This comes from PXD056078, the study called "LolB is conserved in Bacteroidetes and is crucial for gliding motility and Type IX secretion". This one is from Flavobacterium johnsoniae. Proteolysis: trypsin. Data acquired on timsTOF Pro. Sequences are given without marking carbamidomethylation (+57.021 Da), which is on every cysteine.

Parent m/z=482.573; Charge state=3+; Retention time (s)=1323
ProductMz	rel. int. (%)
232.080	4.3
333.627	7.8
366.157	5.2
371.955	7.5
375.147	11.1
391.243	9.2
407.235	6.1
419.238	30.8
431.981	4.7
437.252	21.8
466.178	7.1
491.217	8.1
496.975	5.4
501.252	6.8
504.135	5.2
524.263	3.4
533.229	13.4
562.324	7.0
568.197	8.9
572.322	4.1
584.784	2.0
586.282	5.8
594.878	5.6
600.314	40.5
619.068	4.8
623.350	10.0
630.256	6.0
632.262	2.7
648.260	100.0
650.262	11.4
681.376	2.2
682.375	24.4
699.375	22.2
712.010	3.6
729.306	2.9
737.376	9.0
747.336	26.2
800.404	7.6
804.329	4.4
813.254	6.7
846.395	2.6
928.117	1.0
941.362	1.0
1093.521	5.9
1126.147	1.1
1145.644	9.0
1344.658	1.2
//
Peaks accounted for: {"b4-H2O": 419.238, "b4": 437.252, "y4": 533.229, "a5": 572.322, "b5": 600.314, "y5-H2O": 630.256, "y5": 648.260, "b6-H2O": 681.376, "b6": 699.375, "y6-H2O": 729.306, "y6": 747.336, "y7": 846.395}
Sequence: VHSIYVVDDENR - 0.90
Modifications: none
Bonds covered: 5 of 11
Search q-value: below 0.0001
Precursor neutral mass: 1444.697 Da
Stretches of unproven order: V1-I4, D9-R12